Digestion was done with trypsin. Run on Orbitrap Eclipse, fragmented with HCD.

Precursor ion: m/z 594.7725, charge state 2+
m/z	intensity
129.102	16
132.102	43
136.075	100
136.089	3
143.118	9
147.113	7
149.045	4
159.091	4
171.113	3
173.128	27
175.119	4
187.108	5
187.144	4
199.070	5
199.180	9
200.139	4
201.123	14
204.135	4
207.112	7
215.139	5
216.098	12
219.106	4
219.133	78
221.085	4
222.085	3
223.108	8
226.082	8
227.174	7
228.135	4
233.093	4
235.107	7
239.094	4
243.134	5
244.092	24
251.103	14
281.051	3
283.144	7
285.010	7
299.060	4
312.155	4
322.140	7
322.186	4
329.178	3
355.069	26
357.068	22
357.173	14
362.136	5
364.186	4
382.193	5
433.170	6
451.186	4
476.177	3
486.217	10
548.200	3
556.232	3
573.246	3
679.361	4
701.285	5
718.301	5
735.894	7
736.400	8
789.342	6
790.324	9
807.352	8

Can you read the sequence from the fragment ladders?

The 2+ precursor at m/z 594.7725 corresponds to a neutral mass of 1187.530 Da.

y series, reading in from the C-terminus, initial value water plus a proton (19.018):
y1 132.102: +113.084 = L/I
y2 219.133: +87.031 = S
y3 382.193: +163.060 = Y
What is left from the last y ion to MH+: 806.34 = residues not identified by this step

The b ladder begins at 1.007 (a proton) and is read from the N-terminus:
b2 244.092: +243.085 = possibly D + Q, or E + N, or G + W (order not shown)
b3 357.173: +113.081 = L/I
b4 486.217: +129.044 = E
b5 573.246: +87.029 = S
b7 807.352: +234.106 = possibly A + Y, or F + S, or H + P (order not shown)
MH+ - H2O - last b ion: 363.18 = residues not identified by this step

So far the sequence reads [gap 243.085]LES[gap 234.106]YSL, with masses in place of the unread parts. L stands for leucine or isoleucine, which have the same mass.

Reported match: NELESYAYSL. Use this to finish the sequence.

243.085 Da is NE, whose residues add up to 243.086.
234.106 Da is YA, whose residues add up to 234.100.
Whole peptide: calculated 1187.535 Da, measured 1187.530.

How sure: 0.99
Peak identities: 132.102 [y1 +L]; 219.133 [y2 +S]; 382.193 [y3 +Y]; 244.092 [b2 +NE]; 357.173 [b3 +L]; 486.217 [b4 +E]; 573.246 [b5 +S]; 807.352 [b7 +YA]; 201.123 [y2-H2O]; 364.186 [y3-H2O]; 226.082 [b2-H2O]; 556.232 [b5-NH3]; 718.301 [b6-H2O]; 789.342 [b7-H2O]; 790.324 [b7-NH3]; 216.098 [a2]; 329.178 [a3]; 207.112 [internal YA-CO]; 215.139 [internal EL-CO]; 223.108 [internal SY-CO]; 233.093 [internal SY-H2O]; 235.107 [internal YA]; 243.134 [internal EL]; 251.103 [internal SY]; 322.140 [internal SYA]; 136.075 [immonium Y]